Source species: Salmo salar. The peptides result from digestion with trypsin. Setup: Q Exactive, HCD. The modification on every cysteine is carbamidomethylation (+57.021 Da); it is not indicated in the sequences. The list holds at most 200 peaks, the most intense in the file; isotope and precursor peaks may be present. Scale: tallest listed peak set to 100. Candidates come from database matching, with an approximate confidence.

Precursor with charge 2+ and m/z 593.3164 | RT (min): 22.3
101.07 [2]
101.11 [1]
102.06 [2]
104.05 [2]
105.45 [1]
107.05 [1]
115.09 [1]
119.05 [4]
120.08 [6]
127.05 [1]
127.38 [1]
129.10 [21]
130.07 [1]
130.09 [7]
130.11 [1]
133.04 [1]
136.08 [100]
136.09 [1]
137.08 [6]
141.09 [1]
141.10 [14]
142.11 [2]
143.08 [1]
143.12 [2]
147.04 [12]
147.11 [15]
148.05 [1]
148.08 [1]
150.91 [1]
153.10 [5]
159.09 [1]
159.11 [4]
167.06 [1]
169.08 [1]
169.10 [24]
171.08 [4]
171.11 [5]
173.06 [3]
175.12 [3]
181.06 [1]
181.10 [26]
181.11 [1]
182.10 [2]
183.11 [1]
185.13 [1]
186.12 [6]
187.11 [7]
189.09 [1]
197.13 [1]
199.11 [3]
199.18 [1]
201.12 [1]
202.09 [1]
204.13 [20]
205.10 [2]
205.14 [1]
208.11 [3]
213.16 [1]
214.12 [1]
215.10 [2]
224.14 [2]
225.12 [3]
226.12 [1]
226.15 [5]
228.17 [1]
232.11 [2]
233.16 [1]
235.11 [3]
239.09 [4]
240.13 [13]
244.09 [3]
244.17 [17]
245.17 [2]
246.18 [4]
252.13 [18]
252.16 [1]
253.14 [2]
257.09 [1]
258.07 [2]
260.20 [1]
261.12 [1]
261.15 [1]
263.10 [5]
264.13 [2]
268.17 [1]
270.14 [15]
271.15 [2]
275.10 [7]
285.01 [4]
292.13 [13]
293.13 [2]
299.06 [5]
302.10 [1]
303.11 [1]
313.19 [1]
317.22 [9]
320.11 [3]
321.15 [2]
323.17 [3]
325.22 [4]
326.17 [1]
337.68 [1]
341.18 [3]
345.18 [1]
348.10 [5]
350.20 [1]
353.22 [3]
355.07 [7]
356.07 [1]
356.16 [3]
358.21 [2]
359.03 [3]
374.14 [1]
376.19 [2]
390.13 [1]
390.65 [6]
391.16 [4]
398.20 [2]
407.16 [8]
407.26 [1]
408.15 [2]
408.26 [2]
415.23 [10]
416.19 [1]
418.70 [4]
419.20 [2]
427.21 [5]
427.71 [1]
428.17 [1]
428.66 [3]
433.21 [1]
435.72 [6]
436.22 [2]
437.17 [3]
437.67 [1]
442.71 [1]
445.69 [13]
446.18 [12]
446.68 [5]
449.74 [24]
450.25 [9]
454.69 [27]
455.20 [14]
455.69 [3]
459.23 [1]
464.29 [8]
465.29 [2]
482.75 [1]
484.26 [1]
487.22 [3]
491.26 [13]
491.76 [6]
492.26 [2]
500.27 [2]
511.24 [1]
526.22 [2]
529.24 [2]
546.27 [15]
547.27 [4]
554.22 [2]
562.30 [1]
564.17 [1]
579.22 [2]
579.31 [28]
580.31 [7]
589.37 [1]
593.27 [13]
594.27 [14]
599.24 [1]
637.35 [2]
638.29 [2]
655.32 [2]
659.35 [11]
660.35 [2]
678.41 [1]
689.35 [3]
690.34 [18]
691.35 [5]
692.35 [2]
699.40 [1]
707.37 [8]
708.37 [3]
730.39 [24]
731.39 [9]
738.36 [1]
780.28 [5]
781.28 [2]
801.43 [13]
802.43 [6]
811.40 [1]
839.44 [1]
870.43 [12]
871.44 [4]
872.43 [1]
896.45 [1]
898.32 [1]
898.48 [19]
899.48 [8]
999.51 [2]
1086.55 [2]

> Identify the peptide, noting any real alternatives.
- VSTPAAIMGNPK (0.99)

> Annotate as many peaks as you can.
101.11 [imm K], 104.05 [imm M], 129.10 [y1-H2O+], 130.09 [y1-NH3+], 130.11 [y1-H2O+ iso1], 147.11 [y1+], 159.11 [a2+], 169.10 [b2-H2O+], 187.11 [b2+], 226.15 [y2-H2O+], 240.13 [PAA internal], 244.17 [y2+], 245.17 [y2+ iso1], 270.14 [b3-H2O+], 271.15 [b3-H2O+ iso1], 303.11 [MGN internal], 341.18 [y3-NH3+], 353.22 [PAAI internal], 358.21 [y3+], 398.20 [y4-NH3+], 415.23 [y4+], 449.74 [y9++], 450.25 [y9++ iso1], 484.26 [PAAIM internal], 491.26 [y10-H2O++], 491.76 [y10-H2O++ iso1], 500.27 [y10++], 529.24 [y5-NH3+], 546.27 [y5+], 547.27 [y5+ iso1], 659.35 [y6+], 660.35 [y6+ iso1], 730.39 [y7+], 731.39 [y7+ iso1], 801.43 [y8+], 802.43 [y8+ iso1], 898.48 [y9+], 899.48 [y9+ iso1]

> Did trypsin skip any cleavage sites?
It has none.